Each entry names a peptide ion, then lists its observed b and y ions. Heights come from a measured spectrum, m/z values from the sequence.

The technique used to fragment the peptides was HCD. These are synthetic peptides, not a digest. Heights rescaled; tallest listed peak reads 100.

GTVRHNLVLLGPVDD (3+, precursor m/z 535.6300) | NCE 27
134.04 45 y1
159.08 3 b2
249.07 56 y2
389.72 15 b7++
439.25 38 b8++
495.80 43 b9++
552.34 18 b10++
580.85 100 b11++
629.37 11 b12++
678.91 14 b13++
736.42 7 b14++
990.58 6 b9
1103.67 11 b10
1160.69 11 b11

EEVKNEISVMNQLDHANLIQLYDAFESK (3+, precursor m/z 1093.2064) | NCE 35
147.11 26 y1
234.14 87 y2
259.09 100 b2
358.16 11 b3
363.19 25 y3
510.26 29 y4
581.29 48 y5
600.30 17 b5
696.32 35 y6
729.34 16 b6
842.43 9 b7
859.38 25 y7
972.47 19 y8
976.46 5 b17++
1028.53 10 b9
1033.00 9 b18++
1100.53 21 y9
1125.55 6 y19++
1213.61 13 y10
1218.60 6 y21++
1511.77 7 y13

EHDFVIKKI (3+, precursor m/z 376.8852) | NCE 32
132.10 15 y1
251.19 9 y4++
260.20 100 y2
267.11 33 b2
382.14 78 b3
388.29 58 y3
501.38 20 y4
529.20 21 b4
628.27 10 b5

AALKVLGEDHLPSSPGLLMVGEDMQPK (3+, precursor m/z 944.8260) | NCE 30
143.08 6 b2
147.11 18 y1
244.17 97 y2
256.17 21 b3
372.22 6 y3
384.26 19 b4
483.33 54 b5
503.26 37 y4
517.79 88 b10++
574.33 29 b11++
596.41 29 b6
618.29 16 y5
707.86 25 y13++
709.89 7 b14++
747.33 16 y6
782.48 4 b8
786.92 9 b16++
804.36 100 y7
843.46 45 b17++
897.50 38 b9
900.01 27 b18++
903.42 63 y8
965.53 18 b19++
1034.46 64 y9
1119.03 5 y21++
1147.65 83 b11
1175.57 15 y22++
1260.63 7 y11
1317.65 15 y12
1414.71 33 y13
1418.76 13 b14
1685.82 25 y16

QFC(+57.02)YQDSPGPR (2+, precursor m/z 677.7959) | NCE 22
175.12 10 y1
272.17 9 y2
276.13 44 b2
329.19 12 y3
378.69 2 y7++
426.25 98 y4
436.16 21 b3
460.22 10 y8++
513.28 87 y5
540.23 52 y9++
599.23 15 b4
613.77 13 y10++
628.30 100 y6
727.29 4 b5
756.36 86 y7
842.31 10 b6
919.43 65 y8
929.35 5 b7
1079.46 63 y9
1083.42 1 b9
1180.47 3 b10
1226.53 5 y10

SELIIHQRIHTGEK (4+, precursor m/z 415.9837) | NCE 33
147.11 33 y1
217.08 46 b2
276.16 6 y2
330.17 5 b3
333.18 16 y3
369.20 23 y9+++
406.89 16 y10+++
411.23 1 b7++
420.74 4 y7++
434.22 21 y4
443.25 1 b4
444.59 10 y11+++
482.28 7 y12+++
484.77 25 y8++
553.30 100 y9++
571.28 9 y5
609.84 84 y10++
666.38 27 y11++
684.37 4 y6
693.39 2 b12++
693.39 2 b6
722.92 1 y12++
840.47 7 y7
968.53 13 y8
1105.59 3 y9

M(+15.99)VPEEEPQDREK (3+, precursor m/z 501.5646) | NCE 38
147.11 6 y1
216.63 2 y3++
247.11 15 b2
276.16 1 y2
386.70 23 y6++
432.26 24 y3
451.22 2 y7++
515.74 3 y8++
547.28 13 y4
580.26 8 y9++
628.79 31 y10++
675.34 11 y5
678.33 1 y11++
772.39 100 y6
901.44 17 y7
1030.48 34 y8
1159.52 21 y9